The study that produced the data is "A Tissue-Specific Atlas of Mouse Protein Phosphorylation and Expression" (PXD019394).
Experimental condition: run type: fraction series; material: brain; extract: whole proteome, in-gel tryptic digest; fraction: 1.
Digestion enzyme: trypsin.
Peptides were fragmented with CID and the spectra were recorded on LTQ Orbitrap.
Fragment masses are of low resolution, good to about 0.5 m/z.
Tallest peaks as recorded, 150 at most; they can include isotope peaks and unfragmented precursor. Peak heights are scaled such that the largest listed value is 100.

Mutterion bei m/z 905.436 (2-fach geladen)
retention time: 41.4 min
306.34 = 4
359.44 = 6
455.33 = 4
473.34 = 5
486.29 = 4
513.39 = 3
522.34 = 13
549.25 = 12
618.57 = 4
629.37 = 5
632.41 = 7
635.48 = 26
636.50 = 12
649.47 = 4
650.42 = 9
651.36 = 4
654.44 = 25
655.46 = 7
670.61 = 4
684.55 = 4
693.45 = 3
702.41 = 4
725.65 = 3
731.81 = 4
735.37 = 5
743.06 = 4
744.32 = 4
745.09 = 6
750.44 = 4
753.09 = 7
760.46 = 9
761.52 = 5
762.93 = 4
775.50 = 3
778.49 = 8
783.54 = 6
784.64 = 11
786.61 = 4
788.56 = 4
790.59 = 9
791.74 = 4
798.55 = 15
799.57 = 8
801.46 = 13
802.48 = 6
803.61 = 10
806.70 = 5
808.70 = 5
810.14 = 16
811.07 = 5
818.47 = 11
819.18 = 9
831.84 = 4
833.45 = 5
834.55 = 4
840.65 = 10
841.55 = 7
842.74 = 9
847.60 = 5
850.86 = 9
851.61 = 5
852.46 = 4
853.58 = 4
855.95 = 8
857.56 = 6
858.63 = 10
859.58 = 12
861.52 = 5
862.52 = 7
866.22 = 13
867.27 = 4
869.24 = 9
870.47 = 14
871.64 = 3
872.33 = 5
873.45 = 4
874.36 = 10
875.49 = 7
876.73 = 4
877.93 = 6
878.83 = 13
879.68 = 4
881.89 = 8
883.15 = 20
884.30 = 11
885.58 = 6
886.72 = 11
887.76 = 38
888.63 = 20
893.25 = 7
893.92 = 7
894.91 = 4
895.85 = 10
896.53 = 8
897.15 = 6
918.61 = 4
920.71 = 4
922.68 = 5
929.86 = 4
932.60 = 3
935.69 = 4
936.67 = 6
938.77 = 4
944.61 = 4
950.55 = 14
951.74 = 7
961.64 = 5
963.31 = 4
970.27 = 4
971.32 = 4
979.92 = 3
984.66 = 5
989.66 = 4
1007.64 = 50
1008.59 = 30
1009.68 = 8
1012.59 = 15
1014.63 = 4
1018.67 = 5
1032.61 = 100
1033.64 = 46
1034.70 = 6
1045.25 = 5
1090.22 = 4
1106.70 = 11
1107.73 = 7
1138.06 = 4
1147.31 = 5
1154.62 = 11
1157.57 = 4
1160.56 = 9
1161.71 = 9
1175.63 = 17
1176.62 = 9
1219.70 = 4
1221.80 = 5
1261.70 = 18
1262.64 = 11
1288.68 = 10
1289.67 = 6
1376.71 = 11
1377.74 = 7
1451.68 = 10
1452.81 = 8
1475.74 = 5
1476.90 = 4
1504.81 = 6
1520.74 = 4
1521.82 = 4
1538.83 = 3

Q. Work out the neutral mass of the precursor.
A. In daltons, 1808.857, from (m/z − 1.00728) × 2.

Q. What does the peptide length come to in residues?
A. Residue count: 14.

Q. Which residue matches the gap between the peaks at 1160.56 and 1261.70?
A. The observed gap, 101.14, agrees with the residue mass of threonine (T), 101.05.

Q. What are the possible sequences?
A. (+57.02)-FTQDTQPHYIYSPR 0.85

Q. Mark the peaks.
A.
306.34 → b2+
522.34 → y4+
549.25 → b4+
632.41 → b5-H2O+
635.48 → y5+
636.50 → y5+ iso1
650.42 → b5+
651.36 → b5+ iso1
750.44 → a6+
760.46 → b6-H2O+
778.49 → b6+
798.55 → y6+
799.57 → y6+ iso1
803.61 → y13++
818.47 → b13++
875.49 → b7+
896.53 → precursor-H2O++
1012.59 → b8+
1014.63 → y8-H2O+
1032.61 → y8+
1033.64 → y8+ iso1
1157.57 → b9-H2O+
1160.56 → y9+
1175.63 → b9+
1176.62 → b9+ iso1
1261.70 → y10+
1262.64 → y10+ iso1
1288.68 → b10+
1289.67 → b10+ iso1
1376.71 → y11+
1377.74 → y11+ iso1
1451.68 → b11+
1452.81 → b11+ iso1
1504.81 → y12+
1520.74 → b12-H2O+
1538.83 → b12+